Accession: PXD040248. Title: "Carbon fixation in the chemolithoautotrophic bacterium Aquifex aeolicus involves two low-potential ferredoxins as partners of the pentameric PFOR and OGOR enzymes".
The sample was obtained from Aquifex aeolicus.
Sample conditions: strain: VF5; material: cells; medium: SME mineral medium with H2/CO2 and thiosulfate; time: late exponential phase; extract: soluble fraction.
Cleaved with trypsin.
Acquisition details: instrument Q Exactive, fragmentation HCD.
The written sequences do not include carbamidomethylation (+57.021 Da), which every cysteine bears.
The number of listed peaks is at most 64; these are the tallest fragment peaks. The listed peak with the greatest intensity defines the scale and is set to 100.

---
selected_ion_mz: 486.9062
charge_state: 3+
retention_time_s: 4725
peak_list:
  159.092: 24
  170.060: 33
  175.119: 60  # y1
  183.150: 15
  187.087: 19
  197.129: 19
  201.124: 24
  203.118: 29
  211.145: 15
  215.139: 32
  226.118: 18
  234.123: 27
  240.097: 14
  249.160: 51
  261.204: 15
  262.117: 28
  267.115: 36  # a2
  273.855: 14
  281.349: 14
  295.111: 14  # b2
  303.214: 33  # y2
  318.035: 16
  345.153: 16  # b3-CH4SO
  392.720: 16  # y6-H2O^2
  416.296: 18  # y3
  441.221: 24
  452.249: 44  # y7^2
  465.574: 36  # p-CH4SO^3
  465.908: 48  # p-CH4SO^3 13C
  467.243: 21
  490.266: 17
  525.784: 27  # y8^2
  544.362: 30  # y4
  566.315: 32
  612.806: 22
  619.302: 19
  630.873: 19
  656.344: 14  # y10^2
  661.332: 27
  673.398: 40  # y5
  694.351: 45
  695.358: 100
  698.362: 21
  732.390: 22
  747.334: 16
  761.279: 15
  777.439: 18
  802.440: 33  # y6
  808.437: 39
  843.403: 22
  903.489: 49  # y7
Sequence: M[Oxidation]FNFTEEQIKR
P(correct): 99%
Calculated mass: 1457.6973 Da
Precursor mass error: -0.4 ppm
Cleavages seen: 10 of 10
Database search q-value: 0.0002
From protein: Molybdopterin-synthase adenylyltransferase (moeB, O67348)
Protein's organism: Aquifex aeolicus
Residues the ladder does not order: none